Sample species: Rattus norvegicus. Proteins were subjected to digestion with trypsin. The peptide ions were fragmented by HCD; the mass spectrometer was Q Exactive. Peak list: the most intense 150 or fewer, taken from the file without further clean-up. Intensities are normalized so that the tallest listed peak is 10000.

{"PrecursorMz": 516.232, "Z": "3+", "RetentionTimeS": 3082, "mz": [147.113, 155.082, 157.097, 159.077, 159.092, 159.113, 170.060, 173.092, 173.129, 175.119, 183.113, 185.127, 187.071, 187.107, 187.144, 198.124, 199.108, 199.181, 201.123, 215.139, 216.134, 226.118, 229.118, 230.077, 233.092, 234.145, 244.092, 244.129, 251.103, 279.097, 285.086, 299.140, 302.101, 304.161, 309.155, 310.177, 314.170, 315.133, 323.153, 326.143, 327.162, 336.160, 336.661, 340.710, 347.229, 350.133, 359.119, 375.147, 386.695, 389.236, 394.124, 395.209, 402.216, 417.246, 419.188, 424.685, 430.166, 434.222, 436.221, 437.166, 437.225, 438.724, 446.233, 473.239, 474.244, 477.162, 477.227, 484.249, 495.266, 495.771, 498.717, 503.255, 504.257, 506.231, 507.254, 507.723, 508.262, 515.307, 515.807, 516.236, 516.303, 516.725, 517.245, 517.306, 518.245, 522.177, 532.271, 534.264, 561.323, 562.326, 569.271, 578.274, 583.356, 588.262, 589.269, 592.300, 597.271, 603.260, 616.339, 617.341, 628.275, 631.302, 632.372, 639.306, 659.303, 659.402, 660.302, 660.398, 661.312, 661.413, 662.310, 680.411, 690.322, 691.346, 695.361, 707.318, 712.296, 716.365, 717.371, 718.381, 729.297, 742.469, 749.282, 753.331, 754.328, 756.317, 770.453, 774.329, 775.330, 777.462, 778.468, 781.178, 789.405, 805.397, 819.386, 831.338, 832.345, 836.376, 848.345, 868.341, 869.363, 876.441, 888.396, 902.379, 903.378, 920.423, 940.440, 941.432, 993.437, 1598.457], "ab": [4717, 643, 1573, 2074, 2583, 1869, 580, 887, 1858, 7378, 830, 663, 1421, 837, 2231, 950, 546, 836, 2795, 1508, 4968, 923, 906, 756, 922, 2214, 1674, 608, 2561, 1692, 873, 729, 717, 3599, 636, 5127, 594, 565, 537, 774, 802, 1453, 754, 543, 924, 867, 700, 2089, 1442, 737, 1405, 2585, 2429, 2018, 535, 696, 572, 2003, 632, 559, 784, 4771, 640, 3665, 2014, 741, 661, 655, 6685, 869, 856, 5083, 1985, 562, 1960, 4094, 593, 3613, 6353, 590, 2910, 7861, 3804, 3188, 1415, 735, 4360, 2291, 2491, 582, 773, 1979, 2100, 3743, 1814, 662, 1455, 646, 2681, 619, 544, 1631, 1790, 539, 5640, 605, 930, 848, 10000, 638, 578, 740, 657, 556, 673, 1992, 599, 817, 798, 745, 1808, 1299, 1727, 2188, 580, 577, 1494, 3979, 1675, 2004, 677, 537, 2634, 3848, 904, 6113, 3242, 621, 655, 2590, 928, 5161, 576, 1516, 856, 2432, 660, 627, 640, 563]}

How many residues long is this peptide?
Residue count: 13.

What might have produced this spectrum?
SKWDQAGDADYYK [99%]

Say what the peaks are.
y1 147.113, y2 310.177, y3 473.239, y4 588.262, y5 659.303, y6 774.329, y7 831.338, y8 902.379, b2 216.134, b3 402.216, b5++ 323.153, b8 888.396, b2-H2O 198.124, b2-NH3 199.108, b5-NH3 628.275, int AGD 244.092, int DAD 302.101, int ADY 350.133, int GDAD 359.119, immonium W 159.092, y3 M+1 474.244, y4 M+1 589.269, y5 M+1 660.302, y6 M+1 775.330, y7 M+1 832.345, y8 M+1 903.378

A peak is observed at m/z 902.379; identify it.
The annotation at m/z 902.379 is y8, which stands for the last 8 residues (AGDADYYK), charge 1+.

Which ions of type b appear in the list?
b2, b3, b5 and b8.

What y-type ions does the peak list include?
y1, y2, y3, y4, y5, y6, y7 and y8.

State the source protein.
MHC class I antigen (RT1.46, Q8SNJ3), residues 166 to 178; number of other genes with the same peptide: 2.